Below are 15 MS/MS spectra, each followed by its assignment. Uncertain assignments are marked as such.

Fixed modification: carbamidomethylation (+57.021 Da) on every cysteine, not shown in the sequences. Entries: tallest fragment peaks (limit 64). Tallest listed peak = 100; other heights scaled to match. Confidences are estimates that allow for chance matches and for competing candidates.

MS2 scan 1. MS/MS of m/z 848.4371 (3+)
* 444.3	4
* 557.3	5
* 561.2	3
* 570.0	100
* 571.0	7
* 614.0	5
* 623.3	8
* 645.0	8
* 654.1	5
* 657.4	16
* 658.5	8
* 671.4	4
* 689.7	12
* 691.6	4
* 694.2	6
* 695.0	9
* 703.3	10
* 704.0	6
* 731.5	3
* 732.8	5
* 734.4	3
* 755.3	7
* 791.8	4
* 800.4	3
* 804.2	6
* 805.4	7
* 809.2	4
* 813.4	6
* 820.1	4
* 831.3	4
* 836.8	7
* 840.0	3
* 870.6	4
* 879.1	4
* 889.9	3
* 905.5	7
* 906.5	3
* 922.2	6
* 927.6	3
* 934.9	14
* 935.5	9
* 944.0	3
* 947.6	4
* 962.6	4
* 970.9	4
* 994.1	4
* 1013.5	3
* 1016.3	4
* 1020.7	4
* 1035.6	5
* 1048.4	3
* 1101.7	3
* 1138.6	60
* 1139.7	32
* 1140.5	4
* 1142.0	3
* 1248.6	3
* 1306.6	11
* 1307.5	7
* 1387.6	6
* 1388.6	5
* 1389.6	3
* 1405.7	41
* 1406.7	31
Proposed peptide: GVDGDLGSSFLNSGVPNNPLLELTK, fairly high, 90%
Calculated mass: 2542.2915 Da
Cleavages seen: 7 of 24
Peak labels:
- y10^2, 570.0
- y10, 1138.6
- b15, 1405.7
- y10 M+1, 1139.7
- b15 M+1, 1406.7
- b14, 1306.6
- b15^2, 703.3
- b10, 935.5
- b14-H2O^2, 645.0
- b14 M+1, 1307.5
- y17^2, 922.2
- b6, 557.3
- y19^2, 994.1
- b5, 444.3
- y8, 927.6

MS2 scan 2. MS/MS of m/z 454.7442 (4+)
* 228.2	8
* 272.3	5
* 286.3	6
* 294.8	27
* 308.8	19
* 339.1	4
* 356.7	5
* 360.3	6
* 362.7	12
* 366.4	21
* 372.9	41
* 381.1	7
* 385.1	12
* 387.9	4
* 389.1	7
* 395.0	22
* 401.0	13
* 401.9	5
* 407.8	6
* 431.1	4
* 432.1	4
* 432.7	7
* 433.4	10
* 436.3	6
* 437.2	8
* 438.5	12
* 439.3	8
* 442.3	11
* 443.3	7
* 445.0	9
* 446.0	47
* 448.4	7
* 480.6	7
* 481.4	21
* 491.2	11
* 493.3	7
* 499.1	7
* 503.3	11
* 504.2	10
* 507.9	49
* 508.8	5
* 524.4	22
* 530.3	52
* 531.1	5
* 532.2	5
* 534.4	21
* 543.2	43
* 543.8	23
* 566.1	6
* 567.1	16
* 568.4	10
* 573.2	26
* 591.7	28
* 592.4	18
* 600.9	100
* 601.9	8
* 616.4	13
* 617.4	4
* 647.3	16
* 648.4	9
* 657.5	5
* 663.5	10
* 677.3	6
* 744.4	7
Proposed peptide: VKFGALDATVHSVMANR, high, 99%
Calculated mass: 1814.9461 Da
Cleavages seen: 9 of 16
Peak labels:
- y11^2, 600.9
- y15^3, 530.3
- y9^2, 507.9
- y10^2, 543.2
- y16^3 or y5-NH3, 573.2
- y14^3, 481.4
- b7^2, 366.4
- b6^2, 308.8
- b6, 616.4
- y10^3, 362.7
- b5, 503.3
- y4, 491.2
- b13^2, 663.5
- b2, 228.2
- y3, 360.3
- y6, 677.3
- y12^2, 657.5
- b6 M+1, 617.4

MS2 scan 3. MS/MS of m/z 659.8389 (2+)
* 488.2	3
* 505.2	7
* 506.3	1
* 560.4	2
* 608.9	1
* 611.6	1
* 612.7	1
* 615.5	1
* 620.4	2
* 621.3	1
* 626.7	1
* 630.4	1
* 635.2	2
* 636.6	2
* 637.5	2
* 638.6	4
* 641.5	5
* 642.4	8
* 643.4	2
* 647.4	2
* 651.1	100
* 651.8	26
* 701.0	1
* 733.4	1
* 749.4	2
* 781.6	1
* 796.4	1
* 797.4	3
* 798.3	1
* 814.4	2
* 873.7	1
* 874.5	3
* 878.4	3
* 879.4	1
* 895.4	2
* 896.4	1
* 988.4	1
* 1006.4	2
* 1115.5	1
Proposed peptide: QAIKEEDMQVK, high, 99%
Calculated mass: 1317.6599 Da
Cleavages seen: 3 of 10
Peak labels:
- p-H2O^2, 651.1
- p-NH3^2, 651.8
- y4, 505.2
- y4-NH3, 488.2
- b7-NH3, 797.4
- y7, 878.4
- y8, 1006.4
- b7, 814.4
- y7 M+1, 879.4
- b7-NH3 M+1, 798.3
- y4 M+1, 506.3

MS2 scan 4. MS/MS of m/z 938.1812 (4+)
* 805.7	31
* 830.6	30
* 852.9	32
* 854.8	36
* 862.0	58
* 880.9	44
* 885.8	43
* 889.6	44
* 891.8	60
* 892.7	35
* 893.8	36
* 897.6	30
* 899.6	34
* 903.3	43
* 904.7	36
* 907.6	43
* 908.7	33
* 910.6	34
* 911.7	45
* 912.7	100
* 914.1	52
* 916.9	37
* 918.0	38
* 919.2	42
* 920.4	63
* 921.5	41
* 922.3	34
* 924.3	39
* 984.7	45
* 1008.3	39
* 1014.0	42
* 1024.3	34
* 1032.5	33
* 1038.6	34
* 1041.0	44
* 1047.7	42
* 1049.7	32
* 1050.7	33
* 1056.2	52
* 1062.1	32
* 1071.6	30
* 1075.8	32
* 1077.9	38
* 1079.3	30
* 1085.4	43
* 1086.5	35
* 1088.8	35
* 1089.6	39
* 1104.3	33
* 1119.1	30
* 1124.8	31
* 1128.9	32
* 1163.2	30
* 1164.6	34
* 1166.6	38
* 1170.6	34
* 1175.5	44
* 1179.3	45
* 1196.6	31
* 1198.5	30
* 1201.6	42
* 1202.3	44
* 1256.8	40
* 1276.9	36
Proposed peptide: APEMEDILWDSLTDSYTGFPMAITAENLAEQYK, low, 60%
Peak labels:
- b17^2, 984.7
- y10, 1166.6

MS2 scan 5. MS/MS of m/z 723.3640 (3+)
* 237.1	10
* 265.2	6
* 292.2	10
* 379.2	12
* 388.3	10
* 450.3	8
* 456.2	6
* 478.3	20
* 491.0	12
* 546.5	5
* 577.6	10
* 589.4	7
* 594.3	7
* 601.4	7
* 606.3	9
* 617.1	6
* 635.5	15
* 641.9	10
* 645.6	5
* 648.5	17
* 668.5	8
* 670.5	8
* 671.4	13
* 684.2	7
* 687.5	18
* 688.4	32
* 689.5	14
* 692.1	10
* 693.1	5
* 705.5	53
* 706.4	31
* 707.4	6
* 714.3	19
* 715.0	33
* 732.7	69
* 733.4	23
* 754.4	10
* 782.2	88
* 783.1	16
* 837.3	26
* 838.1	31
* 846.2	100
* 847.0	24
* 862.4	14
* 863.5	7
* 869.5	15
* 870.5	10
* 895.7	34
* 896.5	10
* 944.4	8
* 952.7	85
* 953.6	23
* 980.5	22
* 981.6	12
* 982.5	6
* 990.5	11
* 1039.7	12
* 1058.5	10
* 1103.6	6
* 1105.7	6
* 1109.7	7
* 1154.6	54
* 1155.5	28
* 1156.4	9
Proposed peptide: TYNVQVPAGEEPSQGHVTVR, high, 99%
Calculated mass: 2167.0658 Da
Cleavages seen: 9 of 19
Peak labels:
- y16^2, 846.2
- y15^2, 782.2
- y18^2, 952.7
- y14^2, 732.7
- b6, 705.5
- y17^2, 895.7
- b6-NH3, 688.4
- b6 M+1, 706.4
- y9, 980.5
- b4, 478.3
- y12^2, 648.5
- y18^3, 635.5
- b6-NH3 M+1, 689.5
- b3, 379.2
- y9 M+1, 981.6
- y9^2, 491.0
- a2, 237.1
- b5, 606.3
- y6, 668.5
- b5-NH3, 589.4
- y10, 1109.7
- b2, 265.2
- y10-H2O^2, 546.5

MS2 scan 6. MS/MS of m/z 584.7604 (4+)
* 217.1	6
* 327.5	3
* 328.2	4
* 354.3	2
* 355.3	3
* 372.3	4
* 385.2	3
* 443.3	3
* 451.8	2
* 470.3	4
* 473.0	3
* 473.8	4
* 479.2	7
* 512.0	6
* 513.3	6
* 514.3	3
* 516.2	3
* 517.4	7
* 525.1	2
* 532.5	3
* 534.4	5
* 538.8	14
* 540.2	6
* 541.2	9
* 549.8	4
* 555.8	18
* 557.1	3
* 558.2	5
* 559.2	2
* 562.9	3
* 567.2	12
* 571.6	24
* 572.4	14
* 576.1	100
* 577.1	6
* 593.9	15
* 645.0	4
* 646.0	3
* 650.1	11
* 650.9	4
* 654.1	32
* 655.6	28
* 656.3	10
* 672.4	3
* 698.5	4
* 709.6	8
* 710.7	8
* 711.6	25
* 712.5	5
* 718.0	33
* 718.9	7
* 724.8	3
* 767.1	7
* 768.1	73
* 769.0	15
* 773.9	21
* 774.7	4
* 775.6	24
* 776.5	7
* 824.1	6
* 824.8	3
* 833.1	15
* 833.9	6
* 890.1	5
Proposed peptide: QGWWNDDQENEWKEESKK, fairly high, 90%
Calculated mass: 2335.0142 Da
Cleavages seen: 5 of 17
Peak labels:
- y11^2 or y16^3, 718.0
- y10^2, 654.1
- y12^2, 775.6
- y13^3, 555.8
- y13^2, 833.1
- y14^3, 593.9
- b4-NH3, 541.2
- b4-H2O, 540.2
- y14^2, 890.1
- b4, 558.2
- b3, 372.3
- b5, 672.4

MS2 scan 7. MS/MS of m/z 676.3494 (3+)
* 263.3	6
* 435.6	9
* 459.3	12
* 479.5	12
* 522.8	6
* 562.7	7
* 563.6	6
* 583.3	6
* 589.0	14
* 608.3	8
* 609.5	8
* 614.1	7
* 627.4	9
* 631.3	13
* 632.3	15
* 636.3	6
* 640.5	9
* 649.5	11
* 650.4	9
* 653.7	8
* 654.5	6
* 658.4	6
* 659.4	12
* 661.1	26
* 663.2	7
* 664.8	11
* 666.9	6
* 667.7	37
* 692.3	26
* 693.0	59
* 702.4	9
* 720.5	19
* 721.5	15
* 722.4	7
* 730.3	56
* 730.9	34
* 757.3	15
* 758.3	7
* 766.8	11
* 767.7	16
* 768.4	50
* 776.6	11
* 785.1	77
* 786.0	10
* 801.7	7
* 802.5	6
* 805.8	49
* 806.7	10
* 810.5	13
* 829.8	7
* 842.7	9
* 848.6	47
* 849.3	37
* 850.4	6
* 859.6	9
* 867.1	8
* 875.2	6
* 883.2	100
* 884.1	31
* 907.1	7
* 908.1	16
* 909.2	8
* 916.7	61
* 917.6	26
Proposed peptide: YVPVPLSMQQYLEFGQK, fairly high, 90%
Calculated mass: 2026.0234 Da
Cleavages seen: 6 of 16
From protein: Protein-serine/threonine kinase (A0A8W8MYL9)
Peak labels:
- y15^2, 883.2
- y13^2, 785.1
- b14^2, 848.6
- b4, 459.3
- y4, 479.5
- y5, 608.3
- y10^2, 636.3
- b2, 263.3

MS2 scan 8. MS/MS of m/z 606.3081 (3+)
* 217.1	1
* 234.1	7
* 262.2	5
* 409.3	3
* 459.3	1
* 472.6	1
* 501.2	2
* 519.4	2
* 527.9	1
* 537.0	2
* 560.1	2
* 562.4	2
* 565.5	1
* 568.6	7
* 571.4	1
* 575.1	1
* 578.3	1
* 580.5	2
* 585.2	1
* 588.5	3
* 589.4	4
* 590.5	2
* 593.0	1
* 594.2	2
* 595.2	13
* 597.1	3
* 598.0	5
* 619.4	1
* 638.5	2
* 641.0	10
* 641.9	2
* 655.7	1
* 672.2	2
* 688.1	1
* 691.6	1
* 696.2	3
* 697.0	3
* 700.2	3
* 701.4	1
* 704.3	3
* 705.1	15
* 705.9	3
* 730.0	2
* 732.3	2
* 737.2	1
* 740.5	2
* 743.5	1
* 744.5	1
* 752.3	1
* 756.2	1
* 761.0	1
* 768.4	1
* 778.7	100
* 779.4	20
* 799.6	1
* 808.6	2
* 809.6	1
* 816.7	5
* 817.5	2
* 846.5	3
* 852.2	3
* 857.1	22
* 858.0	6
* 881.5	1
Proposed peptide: NFFQGSLVDIEYEKK, high, 99%
Calculated mass: 1815.9043 Da
Cleavages seen: 5 of 14
Peak labels:
- y13^2, 778.7
- y12^2, 705.1
- y11^2, 641.0
- a2, 234.1
- b2, 262.2
- b3, 409.3
- y14^2, 852.2
- b5, 594.2

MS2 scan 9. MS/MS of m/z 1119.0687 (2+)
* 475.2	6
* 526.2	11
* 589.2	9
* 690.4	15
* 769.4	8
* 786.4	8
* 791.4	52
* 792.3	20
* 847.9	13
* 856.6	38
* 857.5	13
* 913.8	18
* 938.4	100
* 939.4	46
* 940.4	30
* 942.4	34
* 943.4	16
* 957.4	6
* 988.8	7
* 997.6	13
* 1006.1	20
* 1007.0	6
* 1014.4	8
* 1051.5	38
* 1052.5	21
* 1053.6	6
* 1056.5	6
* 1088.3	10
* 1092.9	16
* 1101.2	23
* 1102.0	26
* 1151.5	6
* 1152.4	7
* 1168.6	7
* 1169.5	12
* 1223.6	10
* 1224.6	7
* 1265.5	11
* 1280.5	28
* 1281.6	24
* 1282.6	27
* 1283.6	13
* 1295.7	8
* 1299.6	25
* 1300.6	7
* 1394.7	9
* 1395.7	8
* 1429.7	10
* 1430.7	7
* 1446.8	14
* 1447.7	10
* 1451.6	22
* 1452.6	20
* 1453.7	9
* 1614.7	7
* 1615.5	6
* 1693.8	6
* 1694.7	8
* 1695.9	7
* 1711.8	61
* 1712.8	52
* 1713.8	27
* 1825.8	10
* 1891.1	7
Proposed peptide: LINANPYGNGTAIFTTNGATAR, high, 99%
Calculated mass: 2236.1236 Da
Cleavages seen: 14 of 21
Peak labels:
- y9, 938.4
- y17, 1711.8
- y8, 791.4
- y17 M+1, 1712.8
- y9 M+1, 939.4
- y10, 1051.5
- y17^2, 856.6
- y13, 1280.5
- b13-NH3, 1282.6
- b13, 1299.6
- y15, 1451.6
- y10 M+1, 1052.5
- y15 M+1, 1452.6
- y20^2, 1006.1
- y8 M+1, 792.3
- y7, 690.4
- b14, 1446.8
- b13-NH3 M+1, 1283.6
- b12-NH3, 1169.5
- b5, 526.2
- y18, 1825.8
- b14-NH3, 1429.7
- y12, 1223.6
- b14 M+1, 1447.7
- y14, 1394.7
- y6, 589.2
- y14 M+1, 1395.7
- b7, 786.4
- y17-NH3, 1694.7
- b10, 1014.4
- b7-NH3, 769.4
- y16, 1614.7
- b12-H2O, 1168.6
- b13 M+1, 1300.6
- y17-NH3 M+1, 1695.9
- b14-NH3 M+1, 1430.7
- y12 M+1, 1224.6
- y5, 475.2
- b9, 957.4
- y17-H2O, 1693.8

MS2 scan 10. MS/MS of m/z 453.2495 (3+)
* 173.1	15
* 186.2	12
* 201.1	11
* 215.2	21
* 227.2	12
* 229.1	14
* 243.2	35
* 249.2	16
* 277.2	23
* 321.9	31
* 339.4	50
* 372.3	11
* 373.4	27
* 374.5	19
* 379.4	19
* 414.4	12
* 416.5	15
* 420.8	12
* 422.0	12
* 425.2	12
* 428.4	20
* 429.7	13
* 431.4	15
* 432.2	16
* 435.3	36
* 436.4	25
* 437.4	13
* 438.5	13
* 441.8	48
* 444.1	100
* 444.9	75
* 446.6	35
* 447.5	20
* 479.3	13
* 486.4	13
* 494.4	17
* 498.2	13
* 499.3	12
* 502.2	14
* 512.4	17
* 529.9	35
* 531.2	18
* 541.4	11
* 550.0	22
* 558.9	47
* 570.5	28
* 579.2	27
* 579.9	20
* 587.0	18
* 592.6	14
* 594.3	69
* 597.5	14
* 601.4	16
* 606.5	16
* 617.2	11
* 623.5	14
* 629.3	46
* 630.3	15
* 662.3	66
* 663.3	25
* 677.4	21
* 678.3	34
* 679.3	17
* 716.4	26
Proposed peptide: GKLNNDDDILIK, high, 99%
Calculated mass: 1356.7249 Da
Cleavages seen: 8 of 11
Peak labels:
- b6^2, 321.9
- y3, 373.4
- y6, 716.4
- b10^2, 550.0
- b7^2, 379.4
- y10^2, 587.0
- y5, 601.4
- b11^2, 606.5
- y7^2, 416.5
- y4, 486.4
- b2, 186.2

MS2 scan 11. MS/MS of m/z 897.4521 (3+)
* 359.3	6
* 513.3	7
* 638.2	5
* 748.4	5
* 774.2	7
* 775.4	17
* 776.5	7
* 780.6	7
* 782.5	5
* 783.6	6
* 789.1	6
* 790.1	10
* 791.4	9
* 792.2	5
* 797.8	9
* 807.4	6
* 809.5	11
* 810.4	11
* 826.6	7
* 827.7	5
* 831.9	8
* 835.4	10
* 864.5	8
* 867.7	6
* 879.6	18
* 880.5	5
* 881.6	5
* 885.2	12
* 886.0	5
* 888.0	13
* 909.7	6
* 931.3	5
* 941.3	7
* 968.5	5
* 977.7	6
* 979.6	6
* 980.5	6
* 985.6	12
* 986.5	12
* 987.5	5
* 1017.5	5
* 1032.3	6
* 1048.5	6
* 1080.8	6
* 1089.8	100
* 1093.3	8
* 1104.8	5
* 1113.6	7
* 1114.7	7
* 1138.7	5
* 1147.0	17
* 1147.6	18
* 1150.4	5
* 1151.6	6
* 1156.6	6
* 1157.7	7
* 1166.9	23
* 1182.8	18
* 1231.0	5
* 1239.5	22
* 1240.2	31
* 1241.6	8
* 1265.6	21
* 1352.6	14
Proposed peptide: VLNADPEEQIKVLQDYSQNFPSR, high, 99%
Calculated mass: 2689.3348 Da
Cleavages seen: 10 of 22
From protein: UDP-glucose:glycoprotein glucosyltransferase 1 (CGI_10019410, K1RTD6)
Peak labels:
- y18^2, 1089.8
- b20^2, 1166.9
- y21^2, 1239.5
- y20^2, 1182.8
- y19^2, 1147.0
- y7, 835.4
- y10, 1241.6
- b19^2, 1093.3
- b5, 513.3
- y9, 1113.6
- y3, 359.3
- y8-H2O, 980.5
- y6, 748.4

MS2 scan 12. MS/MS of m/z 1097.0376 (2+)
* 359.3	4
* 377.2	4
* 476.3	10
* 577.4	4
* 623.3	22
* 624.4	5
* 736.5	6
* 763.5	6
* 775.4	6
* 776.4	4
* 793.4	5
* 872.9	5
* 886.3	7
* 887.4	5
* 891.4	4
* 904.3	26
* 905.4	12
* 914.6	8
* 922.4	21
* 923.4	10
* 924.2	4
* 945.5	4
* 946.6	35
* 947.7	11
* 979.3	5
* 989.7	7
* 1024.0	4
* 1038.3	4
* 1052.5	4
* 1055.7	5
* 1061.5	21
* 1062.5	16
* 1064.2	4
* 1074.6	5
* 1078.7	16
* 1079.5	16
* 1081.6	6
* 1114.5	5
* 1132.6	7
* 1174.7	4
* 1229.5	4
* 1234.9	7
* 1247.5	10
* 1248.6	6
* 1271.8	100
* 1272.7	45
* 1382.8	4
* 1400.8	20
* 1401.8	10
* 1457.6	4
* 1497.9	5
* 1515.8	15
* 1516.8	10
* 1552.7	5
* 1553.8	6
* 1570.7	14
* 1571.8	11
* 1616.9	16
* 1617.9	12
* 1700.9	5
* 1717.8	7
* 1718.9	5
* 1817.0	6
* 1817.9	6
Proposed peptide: SMETQTDEPIDPLLFVETK, high, 99%
Calculated mass: 2192.0559 Da
Cleavages seen: 12 of 18
From protein: Limbin (A0A8W8IHB8)
Peak labels:
- y11, 1271.8
- y11 M+1, 1272.7
- y8, 946.6
- b8-H2O, 904.3
- y5, 623.3
- b8, 922.4
- y9, 1061.5
- y12, 1400.8
- y14, 1616.9
- y9 M+1, 1062.5
- y13, 1515.8
- b14, 1570.7
- y14 M+1, 1617.9
- b14 M+1, 1571.8
- y8 M+1, 947.7
- b11, 1247.5
- y12 M+1, 1401.8
- y13 M+1, 1516.8
- y4, 476.3
- b8 M+1, 923.4
- y16-H2O^2, 914.6
- b10, 1132.6
- b15, 1717.8
- y6, 736.5
- b11 M+1, 1248.6
- b16 M+1, 1817.9
- b7-H2O, 775.4
- b14-NH3, 1553.8
- b16, 1817.0
- b10-H2O, 1114.5
- b7, 793.4
- b14-H2O, 1552.7
- y13-H2O, 1497.9
- b15-NH3, 1700.9
- y5 M+1, 624.4
- y15^2, 872.9
- b15 M+1, 1718.9
- b11-H2O, 1229.5
- b13, 1457.6
- y12-H2O, 1382.8
- y10, 1174.7
- y3-H2O, 359.3
- y3, 377.2
- b5, 577.4

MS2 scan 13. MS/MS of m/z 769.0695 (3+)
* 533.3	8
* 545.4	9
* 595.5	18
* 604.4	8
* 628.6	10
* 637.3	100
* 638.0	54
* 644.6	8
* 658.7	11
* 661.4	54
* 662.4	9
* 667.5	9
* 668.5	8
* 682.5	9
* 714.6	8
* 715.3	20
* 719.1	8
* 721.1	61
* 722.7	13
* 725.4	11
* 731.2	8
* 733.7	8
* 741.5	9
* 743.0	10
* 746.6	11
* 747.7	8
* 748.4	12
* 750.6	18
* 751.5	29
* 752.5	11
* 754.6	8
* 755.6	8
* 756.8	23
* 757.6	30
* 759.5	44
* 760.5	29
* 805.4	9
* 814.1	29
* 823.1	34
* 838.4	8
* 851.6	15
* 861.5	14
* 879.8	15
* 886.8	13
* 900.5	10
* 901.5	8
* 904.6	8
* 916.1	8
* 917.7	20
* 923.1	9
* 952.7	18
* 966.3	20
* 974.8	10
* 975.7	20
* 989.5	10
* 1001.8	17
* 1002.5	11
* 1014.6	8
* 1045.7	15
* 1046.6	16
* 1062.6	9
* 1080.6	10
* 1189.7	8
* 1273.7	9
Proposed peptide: FVDLSNKIQGDVQTVGAMVQR, high, 99%
Calculated mass: 2304.1896 Da
Cleavages seen: 11 of 20
Peak labels:
- y6, 661.4
- b15^2, 823.1
- y14^2, 751.5
- y7, 760.5
- b15-H2O^2, 814.1
- b8, 917.7
- b18^2, 952.7
- b9, 1045.7
- b16^2, 851.6
- y8, 861.5
- y9, 989.5
- b8-NH3, 900.5
- y6 M+1, 662.4
- y5, 604.4
- y17^2, 916.1
- y4, 533.3

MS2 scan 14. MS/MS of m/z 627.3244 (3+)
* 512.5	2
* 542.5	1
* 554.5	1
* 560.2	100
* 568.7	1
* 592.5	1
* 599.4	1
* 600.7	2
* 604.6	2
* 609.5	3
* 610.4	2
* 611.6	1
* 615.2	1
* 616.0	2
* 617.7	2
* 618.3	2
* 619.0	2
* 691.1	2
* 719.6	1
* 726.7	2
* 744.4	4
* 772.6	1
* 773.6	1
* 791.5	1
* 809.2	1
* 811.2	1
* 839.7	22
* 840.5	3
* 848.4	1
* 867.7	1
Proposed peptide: SDPEAMLLHQIEQLQK, fairly high, 90%
Calculated mass: 1878.9509 Da
Cleavages seen: 3 of 15
Peak labels:
- y14^3, 560.2
- y14^2, 839.7
- b7, 744.4
- b11-H2O^2, 609.5
- b11^2, 618.3

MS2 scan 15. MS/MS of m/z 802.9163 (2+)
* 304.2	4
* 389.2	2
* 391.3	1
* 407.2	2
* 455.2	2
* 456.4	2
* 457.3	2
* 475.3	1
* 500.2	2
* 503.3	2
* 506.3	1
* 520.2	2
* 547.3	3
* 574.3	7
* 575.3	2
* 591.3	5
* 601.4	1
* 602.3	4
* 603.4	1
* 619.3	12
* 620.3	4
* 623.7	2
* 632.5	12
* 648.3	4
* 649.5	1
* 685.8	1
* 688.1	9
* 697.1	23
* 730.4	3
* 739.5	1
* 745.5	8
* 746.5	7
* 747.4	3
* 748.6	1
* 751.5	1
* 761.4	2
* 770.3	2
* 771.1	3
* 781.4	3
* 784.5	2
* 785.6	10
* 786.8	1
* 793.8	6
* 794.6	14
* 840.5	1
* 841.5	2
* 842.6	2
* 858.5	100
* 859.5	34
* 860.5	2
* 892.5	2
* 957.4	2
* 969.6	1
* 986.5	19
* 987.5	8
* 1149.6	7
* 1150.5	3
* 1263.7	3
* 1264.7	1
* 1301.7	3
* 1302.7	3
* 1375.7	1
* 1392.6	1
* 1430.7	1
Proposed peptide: LVENYKPLTNEER, high, 99%
Calculated mass: 1603.8206 Da
Cleavages seen: 10 of 12
From protein: 14-3-3 protein zeta (CGI_10014966, K1P9N7)
Peak labels:
- y7, 858.5
- y7 M+1, 859.5
- y11^2, 697.1
- y8, 986.5
- b5, 619.3
- y10^2, 632.5
- y11-H2O^2, 688.1
- y8 M+1, 987.5
- y9, 1149.6
- a5, 591.3
- b5-NH3, 602.3
- y2, 304.2
- y5, 648.3
- b5 M+1, 620.3
- b6, 747.4
- b6-NH3, 730.4
- b11, 1301.7
- y10, 1263.7
- y9 M+1, 1150.5
- y4, 547.3
- b11 M+1, 1302.7
- b4, 456.4
- y6, 761.4
- b6 M+1, 748.6
- b5-NH3 M+1, 603.4
- b12, 1430.7
- y10 M+1, 1264.7

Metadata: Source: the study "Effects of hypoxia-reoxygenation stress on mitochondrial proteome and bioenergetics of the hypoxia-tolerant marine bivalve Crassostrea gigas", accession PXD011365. The sample is from Magallana gigas. Digestion: trypsin. Expect fragment mass errors of up to 0.5 m/z.